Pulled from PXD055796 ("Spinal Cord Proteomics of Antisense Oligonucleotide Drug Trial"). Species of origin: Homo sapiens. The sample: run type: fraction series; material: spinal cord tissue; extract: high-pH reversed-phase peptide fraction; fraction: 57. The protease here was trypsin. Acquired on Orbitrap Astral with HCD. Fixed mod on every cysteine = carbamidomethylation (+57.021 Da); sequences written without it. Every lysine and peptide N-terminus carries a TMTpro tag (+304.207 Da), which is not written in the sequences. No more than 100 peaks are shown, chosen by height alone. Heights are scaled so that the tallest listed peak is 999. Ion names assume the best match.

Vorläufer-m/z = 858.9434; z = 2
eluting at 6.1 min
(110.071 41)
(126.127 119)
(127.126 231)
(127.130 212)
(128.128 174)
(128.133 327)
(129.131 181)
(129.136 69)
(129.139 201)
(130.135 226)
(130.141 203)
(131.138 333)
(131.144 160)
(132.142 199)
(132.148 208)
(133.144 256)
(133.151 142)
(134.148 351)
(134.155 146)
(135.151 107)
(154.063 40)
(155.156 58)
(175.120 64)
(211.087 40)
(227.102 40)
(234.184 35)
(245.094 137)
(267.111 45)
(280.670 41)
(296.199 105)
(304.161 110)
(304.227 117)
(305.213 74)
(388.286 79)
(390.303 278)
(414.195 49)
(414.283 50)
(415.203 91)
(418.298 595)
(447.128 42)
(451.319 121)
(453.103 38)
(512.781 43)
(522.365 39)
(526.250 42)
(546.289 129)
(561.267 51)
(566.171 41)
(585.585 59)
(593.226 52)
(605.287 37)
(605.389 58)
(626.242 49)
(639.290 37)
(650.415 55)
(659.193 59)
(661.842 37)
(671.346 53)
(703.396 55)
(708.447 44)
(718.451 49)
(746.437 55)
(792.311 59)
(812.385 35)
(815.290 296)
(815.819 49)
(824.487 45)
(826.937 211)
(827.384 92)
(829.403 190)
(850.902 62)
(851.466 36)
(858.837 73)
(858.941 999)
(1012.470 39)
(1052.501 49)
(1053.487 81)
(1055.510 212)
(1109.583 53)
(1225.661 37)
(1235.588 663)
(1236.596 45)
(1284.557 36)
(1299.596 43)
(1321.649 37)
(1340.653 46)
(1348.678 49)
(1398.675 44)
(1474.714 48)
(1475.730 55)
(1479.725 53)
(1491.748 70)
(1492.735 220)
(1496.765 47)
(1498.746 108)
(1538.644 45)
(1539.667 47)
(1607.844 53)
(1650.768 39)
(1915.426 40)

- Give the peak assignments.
  - y1 +R, 175.12
- y2 +E, 304.16
- y4 +LE, 546.29
- y7 +PGE, 829.40
- y7++, 415.20
- y9 +PE, 1055.51
- y11 +PM[Oxidation], 1299.60
- b1 +L, 418.30
- y7-NH3, 812.39
- y11-CH4SO, 1235.59
- b5-CH4SO, 824.49
- a1, 390.30
- precursor++, 858.94
- internal-PGELE, 526.25
- tag ion, 305.21
- reporter, 126.13
- reporter, 127.13
- reporter, 127.13
- reporter, 128.13
- reporter, 128.13
- reporter, 129.13
- reporter, 129.14
- reporter, 129.14
- reporter, 130.14
- reporter, 130.14
- reporter, 131.14
- reporter, 131.14
- reporter, 132.14
- reporter, 132.15
- reporter, 133.14
- reporter, 133.15
- reporter, 134.15
- reporter, 134.16
- reporter, 135.15
- y11-CH4SO isotope, 1236.60

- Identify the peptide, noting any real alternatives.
  LPM[Oxidation]PEPGELEER - confident

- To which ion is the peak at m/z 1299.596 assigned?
  m/z 1299.596 represents y11, namely the last 11 residues (PMPEPGELEER), charge 1+.

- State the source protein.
  Formin-like protein 2 (FMNL2, Q96PY5), residues 23 to 34.

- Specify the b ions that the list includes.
  b1.